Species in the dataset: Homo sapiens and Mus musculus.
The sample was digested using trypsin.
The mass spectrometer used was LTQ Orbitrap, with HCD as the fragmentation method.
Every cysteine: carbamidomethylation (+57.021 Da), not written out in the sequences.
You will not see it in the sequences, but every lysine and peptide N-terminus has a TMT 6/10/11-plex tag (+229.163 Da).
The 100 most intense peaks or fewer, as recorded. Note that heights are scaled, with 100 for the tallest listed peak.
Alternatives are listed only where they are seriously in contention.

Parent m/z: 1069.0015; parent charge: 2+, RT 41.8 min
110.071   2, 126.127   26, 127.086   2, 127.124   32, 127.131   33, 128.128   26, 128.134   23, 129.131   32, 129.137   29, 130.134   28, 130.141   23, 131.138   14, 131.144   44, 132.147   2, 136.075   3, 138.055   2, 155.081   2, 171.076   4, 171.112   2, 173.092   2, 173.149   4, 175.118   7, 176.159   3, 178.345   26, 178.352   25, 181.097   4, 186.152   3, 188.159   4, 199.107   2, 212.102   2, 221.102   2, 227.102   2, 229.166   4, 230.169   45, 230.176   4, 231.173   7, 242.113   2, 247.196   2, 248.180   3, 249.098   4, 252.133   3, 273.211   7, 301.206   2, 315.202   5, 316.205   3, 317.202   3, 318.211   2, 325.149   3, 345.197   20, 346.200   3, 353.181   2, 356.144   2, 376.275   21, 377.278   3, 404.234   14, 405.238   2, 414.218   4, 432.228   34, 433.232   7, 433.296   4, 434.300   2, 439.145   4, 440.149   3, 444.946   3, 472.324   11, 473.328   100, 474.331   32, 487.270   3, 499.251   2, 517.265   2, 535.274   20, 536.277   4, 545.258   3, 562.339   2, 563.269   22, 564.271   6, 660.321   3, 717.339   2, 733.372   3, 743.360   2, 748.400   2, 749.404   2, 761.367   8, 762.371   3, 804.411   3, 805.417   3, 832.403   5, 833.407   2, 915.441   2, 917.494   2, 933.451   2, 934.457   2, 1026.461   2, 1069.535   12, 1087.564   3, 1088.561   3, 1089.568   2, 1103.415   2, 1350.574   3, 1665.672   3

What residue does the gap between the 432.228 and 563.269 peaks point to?
Delta = 131.041; match: methionine (M) (residue mass 131.040).

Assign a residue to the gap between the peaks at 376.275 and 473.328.
The spacing of 97.053 matches proline (P), whose residue mass is 97.053.

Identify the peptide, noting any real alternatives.
DSMPTATEGDDEADPK, very strong, 99%

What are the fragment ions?
reporter ion (126.13), reporter ion (127.12), reporter ion (127.13), reporter ion (128.13), reporter ion (128.13), reporter ion (129.13), reporter ion (129.14), reporter ion (130.13), reporter ion (130.14), reporter ion (131.14), reporter ion (131.14), reporter ion M+1 (132.15), TA-H2O internal (155.08), PT-CO internal (171.11), TA internal (173.09), PT-H2O internal (181.10), PT internal (199.11), tag ion (230.17), tag ion M+1 (231.17), a1 (317.20), b1 (345.20), b1 M+1 (346.20), y1 (376.28), y1 M+1 (377.28), a2 (404.23), a2 M+1 (405.24), b2-H2O (414.22), b2 (432.23), b2 M+1 (433.23), y2 (473.33), y2 M+1 (474.33), a3 (535.27), a3 M+1 (536.28), b3-H2O (545.26), b3 (563.27), b3 M+1 (564.27), b4 (660.32), a5 (733.37), b5-H2O (743.36), b5 (761.37), b5 M+1 (762.37), a6 (804.41), a6 M+1 (805.42), b6 (832.40), b6 M+1 (833.41), b7-H2O (915.44), b7 (933.45), b7 M+1 (934.46)

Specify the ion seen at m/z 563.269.
The ion b3 accounts for m/z 563.269: the first 3 residues (DSM), charge 1+.

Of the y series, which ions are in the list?
y1 and y2.

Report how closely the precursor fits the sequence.
From the calculated m/z, 1069.0040, an error of -2.3 ppm follows.

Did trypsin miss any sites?
None present.